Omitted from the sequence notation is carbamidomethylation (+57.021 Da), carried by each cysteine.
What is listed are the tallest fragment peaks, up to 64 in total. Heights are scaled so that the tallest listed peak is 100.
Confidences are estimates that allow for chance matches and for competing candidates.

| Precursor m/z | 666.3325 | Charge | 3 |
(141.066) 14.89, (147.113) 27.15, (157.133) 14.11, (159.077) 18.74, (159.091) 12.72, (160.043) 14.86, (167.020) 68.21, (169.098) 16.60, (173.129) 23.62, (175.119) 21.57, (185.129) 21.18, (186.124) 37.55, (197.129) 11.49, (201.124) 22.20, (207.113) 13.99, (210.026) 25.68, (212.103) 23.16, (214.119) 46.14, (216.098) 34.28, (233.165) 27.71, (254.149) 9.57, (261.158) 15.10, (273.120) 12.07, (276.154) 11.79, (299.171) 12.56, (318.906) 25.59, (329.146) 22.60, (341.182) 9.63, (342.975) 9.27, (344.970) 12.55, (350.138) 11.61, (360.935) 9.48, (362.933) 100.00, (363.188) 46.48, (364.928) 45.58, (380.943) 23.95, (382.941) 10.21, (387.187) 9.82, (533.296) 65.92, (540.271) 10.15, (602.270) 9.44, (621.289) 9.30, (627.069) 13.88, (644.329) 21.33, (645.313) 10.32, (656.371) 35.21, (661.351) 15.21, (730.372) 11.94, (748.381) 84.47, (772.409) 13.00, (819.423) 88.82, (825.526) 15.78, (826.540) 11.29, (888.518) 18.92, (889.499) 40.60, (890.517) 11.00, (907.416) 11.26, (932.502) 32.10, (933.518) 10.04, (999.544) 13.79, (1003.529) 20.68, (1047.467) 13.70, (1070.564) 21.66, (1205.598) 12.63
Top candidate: GTASQLSFDSALASQGLSEK 99%
PTMs: none
Calculated mass: 1995.9749 Da
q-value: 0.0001
Neutral mass: 1995.976 Da
Annotated peaks:
(141.066) 14.89 b2-H2O, (147.113) 27.15 y1, (157.133) 14.11 ?, (159.077) 18.74 b2, (159.091) 12.72 ?, (160.043) 14.86 ?, (167.020) 68.21 ?, (169.098) 16.60 ?, (173.129) 23.62 ?, (175.119) 21.57 ?, (185.129) 21.18 ?, (186.124) 37.55 ?, (197.129) 11.49 ?, (201.124) 22.20 ?, (207.113) 13.99 ?, (210.026) 25.68 ?, (212.103) 23.16 b3-H2O, (214.119) 46.14 ?, (216.098) 34.28 ?, (233.165) 27.71 ?, (254.149) 9.57 ?, (261.158) 15.10 ?, (273.120) 12.07 int. SQG, (276.154) 11.79 y2, (299.171) 12.56 int. QGL, (318.906) 25.59 ?, (329.146) 22.60 ?, (341.182) 9.63 ?, (342.975) 9.27 ?, (344.970) 12.55 ?, (350.138) 11.61 ?, (360.935) 9.48 ?, (362.933) 100.00 ?, (363.188) 46.48 y3, (364.928) 45.58 ?, (380.943) 23.95 ?, (382.941) 10.21 ?, (387.187) 9.82 int. DSAL, (533.296) 65.92 y5, (540.271) 10.15 b6-H2O, (602.270) 9.44 ?, (621.289) 9.30 ?, (627.069) 13.88 ?, (644.329) 21.33 y6-NH3, (645.313) 10.32 b7, (656.371) 35.21 ?, (661.351) 15.21 y6, (730.372) 11.94 y7-H2O, (748.381) 84.47 y7, (772.409) 13.00 ?, (819.423) 88.82 y8, (825.526) 15.78 ?, (826.540) 11.29 ?, (888.518) 18.92 ?, (889.499) 40.60 ?, (890.517) 11.00 ?, (907.416) 11.26 b9, (932.502) 32.10 y9, (933.518) 10.04 ?, (999.544) 13.79 ?, (1003.529) 20.68 y10, (1047.467) 13.70 b11-H2O, (1070.564) 21.66 ?, (1205.598) 12.63 y12

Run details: Enzyme: trypsin. Instrument: Q Exactive; fragmentation: HCD.